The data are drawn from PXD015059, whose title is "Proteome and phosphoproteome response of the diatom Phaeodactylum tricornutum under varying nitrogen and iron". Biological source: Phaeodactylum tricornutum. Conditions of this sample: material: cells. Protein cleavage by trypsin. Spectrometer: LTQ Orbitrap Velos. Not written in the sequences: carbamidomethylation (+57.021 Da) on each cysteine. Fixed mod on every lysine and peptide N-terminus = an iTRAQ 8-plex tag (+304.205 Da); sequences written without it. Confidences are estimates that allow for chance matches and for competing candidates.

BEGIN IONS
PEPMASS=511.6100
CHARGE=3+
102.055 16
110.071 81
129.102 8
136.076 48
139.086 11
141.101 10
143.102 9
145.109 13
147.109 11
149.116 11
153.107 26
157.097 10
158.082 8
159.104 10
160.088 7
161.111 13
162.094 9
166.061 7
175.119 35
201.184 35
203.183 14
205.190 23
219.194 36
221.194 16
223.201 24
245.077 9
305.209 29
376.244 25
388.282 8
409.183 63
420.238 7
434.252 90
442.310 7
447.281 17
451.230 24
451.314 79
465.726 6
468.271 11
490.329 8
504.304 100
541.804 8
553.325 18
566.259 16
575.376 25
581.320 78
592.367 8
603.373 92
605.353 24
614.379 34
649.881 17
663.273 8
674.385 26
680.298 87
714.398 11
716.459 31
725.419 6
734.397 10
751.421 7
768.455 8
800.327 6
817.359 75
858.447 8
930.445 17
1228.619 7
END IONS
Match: AAGVIHNDFER
Confidence in the match: 0.99
Not ruled out: none
Mods: only the fixed ones
Formula: C60[13C]7H105N20[15N]O20
Monoisotopic mass: 1531.8050 Da
Precursor error: +2.1 ppm
Intensity explained: 45%
Bond coverage: 9 of 10
Source protein: Obg-like ATPase homolog (PTTT1_LOCUS25621, A0A8J9T6V9)
Position in protein: 263-273
Residues the ladder does not order: F9-E10
Peak annotations: 504.30 b3, 603.37 b4, 680.30 y5, 110.07 H immonium, 817.36 y6, 409.18 y6++, 175.12 y1, 716.46 b5, 376.24 b1, 451.23 y3, 447.28 b2, 930.45 y7, 566.26 y4, 102.06 E immonium, 157.10 internal-GV, 663.27 y5-NH3, 129.10 internal-GV-CO, 541.80 b8++, 800.33 y6-NH3, 465.73 y7++